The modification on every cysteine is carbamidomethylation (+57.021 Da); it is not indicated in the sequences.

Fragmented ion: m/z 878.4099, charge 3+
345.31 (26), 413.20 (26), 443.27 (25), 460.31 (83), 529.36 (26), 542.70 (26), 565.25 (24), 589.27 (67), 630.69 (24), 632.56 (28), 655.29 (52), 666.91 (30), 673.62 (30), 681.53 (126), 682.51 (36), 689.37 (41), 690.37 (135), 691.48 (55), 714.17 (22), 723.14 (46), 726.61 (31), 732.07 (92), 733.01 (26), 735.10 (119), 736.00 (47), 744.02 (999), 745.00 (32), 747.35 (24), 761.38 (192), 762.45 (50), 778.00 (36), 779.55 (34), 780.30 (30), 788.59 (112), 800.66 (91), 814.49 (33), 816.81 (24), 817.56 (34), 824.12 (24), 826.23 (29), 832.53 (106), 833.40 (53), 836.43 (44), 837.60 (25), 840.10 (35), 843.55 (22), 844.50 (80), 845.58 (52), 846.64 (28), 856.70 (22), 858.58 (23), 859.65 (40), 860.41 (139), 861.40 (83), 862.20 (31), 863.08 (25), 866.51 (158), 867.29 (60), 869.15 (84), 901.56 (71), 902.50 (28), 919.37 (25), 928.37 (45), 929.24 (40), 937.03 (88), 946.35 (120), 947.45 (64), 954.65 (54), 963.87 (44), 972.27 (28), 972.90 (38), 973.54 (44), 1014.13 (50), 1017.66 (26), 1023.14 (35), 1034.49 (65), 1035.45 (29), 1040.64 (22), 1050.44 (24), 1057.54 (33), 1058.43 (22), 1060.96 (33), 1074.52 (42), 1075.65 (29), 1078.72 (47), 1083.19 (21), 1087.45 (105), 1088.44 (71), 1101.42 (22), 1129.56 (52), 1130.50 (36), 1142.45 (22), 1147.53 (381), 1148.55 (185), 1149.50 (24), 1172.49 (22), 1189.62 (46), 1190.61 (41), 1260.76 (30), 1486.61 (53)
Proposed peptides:
- SKATEDDISSLPEADQNAATEN(deam)GIR	90%
Modified residues: deamidation on N22
Calculated monoisotopic mass: 2632.2100 Da
Precursor error: -0.8 ppm
Cleavages seen: 13 of 24
Organism: Magallana gigas
Matched peaks: 345.31 [y3], 443.27 [y4-NH3], 460.31 [y4], 589.27 [y5], 690.37 [y6], 691.48 [y6 iso1], 735.10 [y14-H2O++], 744.02 [y14++], 747.35 [b7], 761.38 [y7], 762.45 [y7 iso1], 800.66 [y15++], 832.53 [y8], 833.40 [y8 iso1], 860.41 [b8], 861.40 [b8 iso1], 937.03 [b18++], 946.35 [y9], 1034.49 [b10], 1035.45 [b10 iso1], 1057.54 [y10-NH3], 1058.43 [y10-NH3 iso1], 1074.52 [y10], 1075.65 [y10 iso1], 1087.45 [b21++], 1129.56 [b11-H2O], 1147.53 [b11], 1148.55 [b11 iso1], 1172.49 [y11-NH3], 1189.62 [y11], 1190.61 [y11 iso1], 1486.61 [y14]

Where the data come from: Sampled organism(s): Magallana gigas. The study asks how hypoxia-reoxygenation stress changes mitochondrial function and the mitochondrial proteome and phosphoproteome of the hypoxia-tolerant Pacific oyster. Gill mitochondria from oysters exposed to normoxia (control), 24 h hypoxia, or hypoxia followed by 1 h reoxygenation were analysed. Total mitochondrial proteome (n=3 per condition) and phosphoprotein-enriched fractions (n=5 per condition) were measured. Conditions of this sample: material: gill mitochondria; extract: phosphoprotein-enriched mitochondrial proteins. The digesting enzyme was trypsin. MS2 resolution: low (0.5 m/z tolerance).